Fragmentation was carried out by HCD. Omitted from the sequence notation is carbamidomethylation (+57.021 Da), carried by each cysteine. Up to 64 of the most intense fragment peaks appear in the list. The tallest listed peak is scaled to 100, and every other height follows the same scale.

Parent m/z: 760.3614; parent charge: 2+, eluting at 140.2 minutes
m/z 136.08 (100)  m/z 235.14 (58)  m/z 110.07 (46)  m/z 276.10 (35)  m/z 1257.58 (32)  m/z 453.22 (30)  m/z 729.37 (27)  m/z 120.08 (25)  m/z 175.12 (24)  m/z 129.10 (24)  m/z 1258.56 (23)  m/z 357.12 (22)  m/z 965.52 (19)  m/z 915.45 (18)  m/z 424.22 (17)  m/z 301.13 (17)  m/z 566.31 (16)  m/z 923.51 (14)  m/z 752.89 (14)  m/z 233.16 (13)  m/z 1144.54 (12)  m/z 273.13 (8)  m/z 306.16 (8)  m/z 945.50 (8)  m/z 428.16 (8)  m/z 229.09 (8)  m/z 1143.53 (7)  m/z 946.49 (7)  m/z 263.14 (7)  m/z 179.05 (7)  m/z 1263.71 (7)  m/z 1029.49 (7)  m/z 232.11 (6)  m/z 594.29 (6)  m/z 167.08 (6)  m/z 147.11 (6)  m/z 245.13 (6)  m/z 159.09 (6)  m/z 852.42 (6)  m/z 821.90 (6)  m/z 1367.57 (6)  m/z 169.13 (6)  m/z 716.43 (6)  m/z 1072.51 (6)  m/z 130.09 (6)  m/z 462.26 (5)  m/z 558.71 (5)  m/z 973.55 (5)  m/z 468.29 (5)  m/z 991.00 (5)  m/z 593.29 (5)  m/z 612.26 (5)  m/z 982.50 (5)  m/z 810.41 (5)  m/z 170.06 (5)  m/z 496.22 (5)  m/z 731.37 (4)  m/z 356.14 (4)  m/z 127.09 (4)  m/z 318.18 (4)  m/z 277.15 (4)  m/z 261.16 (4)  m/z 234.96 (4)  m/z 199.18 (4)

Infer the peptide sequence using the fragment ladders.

Taking the precursor at m/z 760.3614 with its charge of 2+, we get a neutral mass of 1518.708 Da.

The y series is read from the C-terminus and starts from water plus a proton (19.018):
y1 175.12: +156.10 = R
y2 306.16: +131.04 = M
y3 453.22: +147.06 = F
y4 566.31: +113.09 = L/I
y5 729.37: +163.06 = Y
y6 915.45: +186.08 = W
y7 1029.49: +114.04 = N
y8 1143.53: +114.04 = N
y9 1257.58: +114.05 = N
Subtract the last y ion from the whole peptide (MH+): 262.14 = a gap consistent with V + Y

Putting the steps together: [262.14]NNNWYLFMR. This is not a full sequence. Read L as L or I.

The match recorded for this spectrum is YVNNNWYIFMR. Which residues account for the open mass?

262.14 Da is YV, whose residues add up to 262.132.
Peptide mass: 1518.708 Da (calculated).

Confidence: 0.99
Peaks accounted for:
| m/z | ion |
|---|---|
| 120.08 | imm. F |
| 136.08 | imm. Y |
| 159.09 | imm. W |
| 175.12 | y1 |
| 229.09 | internal NN |
| 235.14 | a2 |
| 245.13 | b2-H2O |
| 263.14 | b2 |
| 273.13 | internal NW-CO |
| 277.15 | internal YI |
| 301.13 | internal NW |
| 306.16 | y2 |
| 453.22 | y3 |
| 566.31 | y4 |
| 729.37 | y5 |
| 915.45 | y6 |
| 1029.49 | y7 |
| 1143.53 | y8 |
| 1257.58 | y9 |